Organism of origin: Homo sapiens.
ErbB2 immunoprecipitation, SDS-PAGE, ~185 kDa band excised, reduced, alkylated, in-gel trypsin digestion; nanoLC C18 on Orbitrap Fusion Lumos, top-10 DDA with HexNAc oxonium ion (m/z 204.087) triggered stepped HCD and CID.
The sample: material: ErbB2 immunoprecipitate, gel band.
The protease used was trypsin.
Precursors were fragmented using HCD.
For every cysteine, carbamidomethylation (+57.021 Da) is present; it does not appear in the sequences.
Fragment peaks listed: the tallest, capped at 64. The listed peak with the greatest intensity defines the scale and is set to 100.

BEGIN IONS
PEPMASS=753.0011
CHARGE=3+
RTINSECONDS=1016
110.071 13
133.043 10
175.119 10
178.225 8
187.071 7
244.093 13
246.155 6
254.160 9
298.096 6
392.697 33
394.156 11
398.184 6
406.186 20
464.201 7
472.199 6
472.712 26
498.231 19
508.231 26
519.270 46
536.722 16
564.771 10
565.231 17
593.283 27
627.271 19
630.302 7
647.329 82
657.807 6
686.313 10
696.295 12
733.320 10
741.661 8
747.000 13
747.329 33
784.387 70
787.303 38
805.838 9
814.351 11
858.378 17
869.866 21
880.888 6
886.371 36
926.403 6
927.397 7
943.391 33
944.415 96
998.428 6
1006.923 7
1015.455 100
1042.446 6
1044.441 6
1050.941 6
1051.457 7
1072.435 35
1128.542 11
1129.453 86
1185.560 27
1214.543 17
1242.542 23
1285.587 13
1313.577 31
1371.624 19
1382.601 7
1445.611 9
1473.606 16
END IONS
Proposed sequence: RPEDECVGEGLACHQLCAR
P(correct): 99%
Modifications: only the fixed ones | Elemental formula: C89H145N31O32S3 | Error: -0.9 ppm | Bonds covered: 17 of 18 | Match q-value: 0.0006 | Protein: Receptor tyrosine-protein kinase erbB-2 (ERBB2, P04626) | Residues: 499-517 | Precursor neutral mass: 2255.981 Da | Cleavage: one end was not made by the enzyme
Fragment assignments:
ion	m/z
imm(H)	110.071
imm(C(cam))	133.043
y_1+	175.119
int GE	187.071
int GEG	244.093
y_2+	246.155
b_2+	254.160
int CH	298.096
y_6++	392.697
b_6++	394.156
y_3+	406.186
y_7-NH3++	464.201
b_8++	472.199
y_7++	472.712
b_4+	498.231
y_8++	508.231
y_4+	519.270
b_9++	536.722
y_9++	564.771
b_10++	565.231
y_10++	593.283
b_5+	627.271
y_5-NH3+	630.302
y_5+	647.329
y_11++	657.807
y_12++	686.313
parent-H2O+++	747.000
parent-NH3+++	747.329
y_6+	784.387
b_6+	787.303
b_14++	805.838
a_7+	858.378
b_15++	869.866
b_7+	886.371
b_16++	926.403
y_7-NH3+	927.397
b_8+	943.391
y_7+	944.415
y_8-NH3+	998.428
y_8+	1015.455
a_9+	1044.441
y_18++	1050.941
b_9+	1072.435
y_9+	1128.542
b_10+	1129.453
y_10+	1185.560
a_11+	1214.543
b_11+	1242.542
a_12+	1285.587
b_12+	1313.577
y_12+	1371.624
a_13+	1445.611
b_13+	1473.606